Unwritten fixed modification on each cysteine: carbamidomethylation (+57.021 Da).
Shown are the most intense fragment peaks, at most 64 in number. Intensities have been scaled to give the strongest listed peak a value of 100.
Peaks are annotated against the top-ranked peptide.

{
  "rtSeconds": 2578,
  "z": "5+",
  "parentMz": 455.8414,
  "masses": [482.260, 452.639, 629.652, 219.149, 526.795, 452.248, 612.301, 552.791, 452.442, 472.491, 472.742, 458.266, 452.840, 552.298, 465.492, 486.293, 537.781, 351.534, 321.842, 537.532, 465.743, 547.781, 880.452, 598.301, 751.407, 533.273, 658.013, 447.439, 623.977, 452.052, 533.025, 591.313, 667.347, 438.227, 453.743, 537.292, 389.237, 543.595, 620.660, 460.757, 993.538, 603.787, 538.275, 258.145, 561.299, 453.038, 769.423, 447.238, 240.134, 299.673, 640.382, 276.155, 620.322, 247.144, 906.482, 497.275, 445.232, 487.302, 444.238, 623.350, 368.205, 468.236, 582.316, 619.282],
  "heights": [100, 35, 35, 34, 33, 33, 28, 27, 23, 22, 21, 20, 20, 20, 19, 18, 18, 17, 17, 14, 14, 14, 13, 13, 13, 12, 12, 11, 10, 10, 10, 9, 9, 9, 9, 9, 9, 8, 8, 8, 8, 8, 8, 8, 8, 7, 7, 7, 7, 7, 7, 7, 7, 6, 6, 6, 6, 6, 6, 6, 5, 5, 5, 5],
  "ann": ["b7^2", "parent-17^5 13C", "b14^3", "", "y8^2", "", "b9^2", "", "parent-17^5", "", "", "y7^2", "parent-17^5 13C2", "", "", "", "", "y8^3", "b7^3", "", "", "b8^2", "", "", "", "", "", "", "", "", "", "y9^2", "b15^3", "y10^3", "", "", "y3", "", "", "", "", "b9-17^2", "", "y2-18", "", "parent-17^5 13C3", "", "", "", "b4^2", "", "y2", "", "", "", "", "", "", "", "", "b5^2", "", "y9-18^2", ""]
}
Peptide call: [Carbamyl]-ERLRHLDMEHERLQLEK
Match probability: 99%
PTMs: carbamylation on the N-terminus
Error: +2.4 ppm
Intensity explained: 46%
Bonds covered: 8 of 16
Taxon: Homo sapiens
Measured neutral mass: 2274.171 Da
Residues the ladder does not order: E1-R4, L6-D7, E11-Q14, E16-K17

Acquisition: The origin of the sample is Homo sapiens. Protease used: trypsin. Fragmentation type: HCD.